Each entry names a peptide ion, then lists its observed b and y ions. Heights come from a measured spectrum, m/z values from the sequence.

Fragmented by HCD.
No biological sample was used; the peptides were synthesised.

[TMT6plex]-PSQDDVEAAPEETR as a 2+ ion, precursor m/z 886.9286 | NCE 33
• [175.119, 46.00] "y1"
• [276.167, 73.00] "y2"
• [405.209, 30.00] "y3"
• [414.255, 15.00] "b2"
• [542.314, 6.00] "b3"
• [631.305, 37.01] "y5"
• [657.341, 62.99] "b4"
• [702.342, 7.00] "y6"
• [772.367, 100.00] "b5"
• [773.379, 54.00] "y7"
• [871.436, 24.00] "b6"
• [902.421, 8.00] "y8"
• [1000.478, 56.98] "b7"
• [1001.490, 99.02] "y9"
• [1071.516, 56.98] "b8"
• [1116.517, 50.98] "y10"
• [1142.553, 81.98] "b9"
• [1231.544, 17.00] "y11"
• [1368.648, 14.00] "b11"
• [1446.634, 5.00] "y13"
• [1497.691, 7.00] "b12"

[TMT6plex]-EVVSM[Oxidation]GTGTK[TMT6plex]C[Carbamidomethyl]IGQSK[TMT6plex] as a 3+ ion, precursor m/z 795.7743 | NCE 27
• [359.213, 100.00] "b1"
• [376.276, 33.33] "y1"
• [458.281, 77.78] "b2"
• [463.308, 33.33] "y2"
• [557.350, 88.87] "b3"
• [591.366, 11.11] "y3"
• [639.884, 33.33] "y7^2"
• [644.382, 33.33] "b4"
• [648.388, 88.87] "y4"
• [718.918, 55.57] "y9^2"
• [732.910, 44.43] "b10^2"
• [761.472, 33.33] "y5"
• [769.442, 66.65] "y10^2"
• [797.953, 55.57] "y11^2"
• [812.926, 33.33] "b11^2"
• [869.468, 55.57] "b12^2"
• [871.471, 11.11] "y12^2"
• [914.987, 77.78] "y13^2"
• [921.503, 22.22] "y6"
• [962.008, 22.22] "b14^2"
• [964.521, 44.43] "y14^2"
• [1005.524, 11.11] "b15^2"
• [1014.055, 44.43] "y15^2"

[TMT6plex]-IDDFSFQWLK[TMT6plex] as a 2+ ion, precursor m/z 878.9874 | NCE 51
• [343.254, 21.00] "b1"
• [376.276, 20.00] "y1"
• [458.281, 40.99] "b2"
• [489.360, 9.00] "y2"
• [573.308, 100.00] "b3"
• [675.439, 2.00] "y3"
• [720.377, 16.00] "b4"
• [807.409, 16.00] "b5"
• [954.477, 2.00] "b6"

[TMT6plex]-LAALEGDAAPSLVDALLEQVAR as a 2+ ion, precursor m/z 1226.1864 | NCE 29
• [343.254, 2.00] "b1"
• [414.291, 2.00] "b2"
• [473.283, 1.00] "y4"
• [485.328, 3.00] "b3"
• [598.413, 2.00] "b4"
• [727.455, 4.00] "b5"
• [899.531, 10.00] "y8"
• [970.541, 3.00] "b8"
• [1041.578, 7.00] "b9"
• [1226.710, 100.00] "y11"
• [1410.795, 6.00] "y13"
• [1481.832, 2.00] "y14"
• [1552.869, 5.00] "y15"
• [1724.918, 2.00] "y17"
• [1853.960, 1.00] "y18"

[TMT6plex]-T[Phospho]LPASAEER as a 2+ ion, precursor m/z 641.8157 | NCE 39
• [175.119, 87.99] "y1"
• [304.162, 100.00] "y2"
• [380.185, 8.00] "y7^2"
• [411.184, 36.01] "b1"
• [433.204, 4.00] "y3"
• [504.241, 5.00] "y4"
• [524.268, 10.00] "b2"
• [591.273, 12.00] "y5"
• [662.310, 10.00] "y6"
• [692.358, 4.00] "b4"
• [759.363, 85.99] "y7"
• [779.390, 1.00] "b5"
• [850.427, 2.00] "b6"
• [872.447, 30.00] "y8"
• [979.470, 3.00] "b7"

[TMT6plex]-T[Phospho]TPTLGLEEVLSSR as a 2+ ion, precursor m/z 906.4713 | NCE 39
• [175.119, 38.99] "y1"
• [262.151, 9.00] "y2"
• [349.183, 20.00] "y3"
• [411.184, 40.99] "b1"
• [462.267, 17.00] "y4"
• [512.232, 7.00] "b2"
• [561.336, 41.99] "y5"
• [650.859, 4.00] "y12^2"
• [690.378, 31.01] "y6"
• [819.421, 16.00] "y7"
• [823.416, 5.00] "b5"
• [880.438, 10.00] "b6"
• [932.505, 10.00] "y8"
• [989.526, 49.00] "y9"
• [993.522, 4.00] "b7"
• [1102.610, 18.01] "y10"
• [1203.658, 14.00] "y11"
• [1251.607, 4.00] "b9"
• [1300.711, 100.00] "y12"
• [1401.758, 35.01] "y13"

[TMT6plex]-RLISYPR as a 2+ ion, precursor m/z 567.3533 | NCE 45
• [175.119, 100.00] "y1"
• [272.172, 34.94] "y2"
• [350.239, 14.45] "b4^2"
• [386.271, 40.97] "b1"
• [431.771, 7.23] "b5^2"
• [435.235, 10.85] "y3"
• [480.297, 6.02] "b6^2"
• [499.355, 7.23] "b2"
• [522.267, 15.66] "y4"
• [612.439, 9.64] "b3"
• [635.351, 18.07] "y5"
• [699.471, 19.27] "b4"
• [748.435, 36.13] "y6"
• [862.535, 14.45] "b5"

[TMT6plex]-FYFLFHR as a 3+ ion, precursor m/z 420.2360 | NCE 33
• [156.593, 8.00] "y2^2"
• [175.119, 37.99] "y1"
• [230.127, 12.00] "y3^2"
• [286.669, 4.00] "y4^2"
• [312.178, 38.99] "y2"
• [377.239, 56.01] "b1"
• [459.246, 91.99] "y3"
• [540.302, 100.00] "b2"
• [572.330, 33.01] "y4"
• [687.370, 48.00] "b3"
• [719.399, 4.00] "y5"
• [800.454, 6.00] "b4"

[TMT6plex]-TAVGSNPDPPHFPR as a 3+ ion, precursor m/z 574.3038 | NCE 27
• [175.119, 2.00] "y1"
• [272.172, 6.00] "y2"
• [278.653, 10.00] "y4^2"
• [327.180, 10.00] "y5^2"
• [331.218, 2.00] "b1"
• [375.706, 100.00] "y6^2"
• [402.255, 7.00] "b2"
• [419.240, 6.00] "y3"
• [481.746, 15.00] "y8^2"
• [501.323, 14.00] "b3"
• [556.299, 6.00] "y4"
• [558.345, 11.00] "b4"
• [645.377, 15.00] "b5"
• [651.836, 2.00] "b11^2"
• [653.352, 17.00] "y5"
• [750.405, 60.01] "y6"
• [759.420, 42.99] "b6"
• [865.432, 1.00] "y7"
• [962.484, 2.00] "y8"
• [971.500, 25.00] "b8"

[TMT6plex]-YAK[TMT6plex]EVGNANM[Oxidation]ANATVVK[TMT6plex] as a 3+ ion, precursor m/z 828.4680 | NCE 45
• [376.276, 100.00] "y1"
• [393.234, 30.00] "b1"
• [411.268, 11.00] "b3^2"
• [464.271, 20.00] "b2"
• [475.344, 68.02] "y2"
• [475.789, 49.00] "b4^2"
• [525.323, 15.00] "b5^2"
• [553.834, 16.00] "b6^2"
• [574.413, 33.01] "y3"
• [610.856, 73.00] "b7^2"
• [646.374, 29.00] "b8^2"
• [675.460, 25.00] "y4"
• [703.396, 60.99] "b9^2"
• [746.497, 18.99] "y5"
• [776.913, 3.00] "b10^2"
• [821.529, 12.00] "b3"
• [860.540, 9.00] "y6"
• [931.577, 5.00] "y7"
• [950.571, 24.00] "b4"
• [1049.640, 8.00] "b5"
• [1106.661, 11.00] "b6"
• [1220.704, 16.00] "b7"
• [1291.741, 4.00] "b8"
• [1405.784, 5.00] "b9"

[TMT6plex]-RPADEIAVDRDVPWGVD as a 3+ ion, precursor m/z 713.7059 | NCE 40
• [134.045, 8.00] "y1"
• [193.639, 3.00] "b1^2"
• [233.113, 16.00] "y2"
• [335.198, 100.00] "b4^2"
• [386.271, 27.00] "b1"
• [399.719, 37.99] "b5^2"
• [456.261, 14.00] "b6^2"
• [491.780, 18.99] "b7^2"
• [541.314, 10.00] "b8^2"
• [573.267, 10.00] "y5"
• [598.827, 20.00] "b9^2"
• [669.388, 35.01] "b4"
• [676.878, 5.00] "b10^2"
• [734.391, 77.00] "b11^2"
• [783.925, 15.00] "b12^2"
• [798.431, 8.00] "b5"
• [832.452, 6.00] "b13^2"
• [911.515, 20.00] "b6"
• [925.492, 11.00] "b14^2"
• [943.463, 7.00] "y8"
• [954.002, 28.00] "b15^2"
• [982.552, 6.00] "b7"
• [1196.647, 10.00] "b9"
• [1228.596, 5.00] "y11"

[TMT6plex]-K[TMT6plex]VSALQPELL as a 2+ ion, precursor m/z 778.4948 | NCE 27
• [245.186, 7.00] "y2"
• [374.229, 1.00] "y3"
• [471.281, 58.01] "y4"
• [479.328, 8.00] "b5^2"
• [543.358, 100.00] "b6^2"
• [587.428, 3.00] "b1"
• [591.884, 3.00] "b7^2"
• [599.340, 3.00] "y5"
• [656.405, 85.99] "b8^2"
• [686.497, 2.00] "b2"
• [712.948, 75.00] "b9^2"
• [773.529, 2.00] "b3"
• [844.566, 3.00] "b4"
• [957.650, 8.00] "b5"
• [1085.708, 37.01] "b6"
• [1311.804, 2.00] "b8"

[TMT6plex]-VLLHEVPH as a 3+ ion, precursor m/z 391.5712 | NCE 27
• [156.077, 52.00] "y1"
• [253.130, 72.02] "y2"
• [309.653, 56.98] "y5^2"
• [329.239, 22.00] "b1"
• [346.736, 46.00] "b4^2"
• [352.198, 9.00] "y3"
• [411.258, 79.98] "b5^2"
• [422.737, 2.00] "y7^2"
• [442.323, 79.00] "b2"
• [460.792, 42.99] "b6^2"
• [481.241, 18.01] "y4"
• [509.318, 8.00] "b7^2"
• [555.407, 100.00] "b3"
• [618.299, 9.00] "y5"
• [692.466, 3.00] "b4"
• [821.508, 3.00] "b5"
• [920.577, 2.00] "b6"